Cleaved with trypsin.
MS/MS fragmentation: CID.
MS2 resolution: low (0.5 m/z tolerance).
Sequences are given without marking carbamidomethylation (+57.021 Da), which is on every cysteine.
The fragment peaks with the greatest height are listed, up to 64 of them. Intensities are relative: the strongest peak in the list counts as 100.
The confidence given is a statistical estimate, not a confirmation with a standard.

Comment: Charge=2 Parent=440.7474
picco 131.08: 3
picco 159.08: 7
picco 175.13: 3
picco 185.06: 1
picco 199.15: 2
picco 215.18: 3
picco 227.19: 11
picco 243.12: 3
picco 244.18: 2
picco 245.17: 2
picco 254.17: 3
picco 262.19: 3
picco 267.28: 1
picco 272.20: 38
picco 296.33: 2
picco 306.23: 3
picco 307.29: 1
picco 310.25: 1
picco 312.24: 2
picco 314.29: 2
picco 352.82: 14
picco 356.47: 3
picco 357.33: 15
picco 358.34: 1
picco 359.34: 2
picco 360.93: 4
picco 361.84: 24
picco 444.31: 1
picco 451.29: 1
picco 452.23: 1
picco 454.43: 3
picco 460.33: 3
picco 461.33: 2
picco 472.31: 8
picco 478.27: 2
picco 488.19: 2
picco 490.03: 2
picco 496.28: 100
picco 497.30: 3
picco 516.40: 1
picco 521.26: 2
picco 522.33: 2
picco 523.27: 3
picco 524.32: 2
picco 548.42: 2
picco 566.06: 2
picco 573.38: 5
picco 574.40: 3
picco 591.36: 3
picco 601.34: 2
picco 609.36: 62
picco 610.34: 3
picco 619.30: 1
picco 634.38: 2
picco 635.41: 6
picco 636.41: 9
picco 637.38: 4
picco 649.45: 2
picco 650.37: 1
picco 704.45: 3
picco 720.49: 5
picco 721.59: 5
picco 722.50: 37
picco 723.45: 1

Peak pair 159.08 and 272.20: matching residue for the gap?
The gap amounts to 113.12; the matching residue is leucine or isoleucine (L/I) at residue mass 113.08.

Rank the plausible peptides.
SALLSFSR (confidence 99%)

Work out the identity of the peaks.
y4: 496.28
y5: 609.36
b3: 272.20
y6: 722.50
y6++: 361.84
a4: 357.33
y6-H2O++: 352.82
b5: 472.31
b2: 159.08
y2: 262.19
y1: 175.13
b3-H2O: 254.17
a2: 131.08
y4 13C: 497.30
y6-H2O: 704.45
y5 13C: 610.34
y6 13C: 723.45

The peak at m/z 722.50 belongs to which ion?
mz=722.50; ion=y6; description=the last 6 residues (LLSFSR), charge 1+

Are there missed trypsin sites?
No missed sites.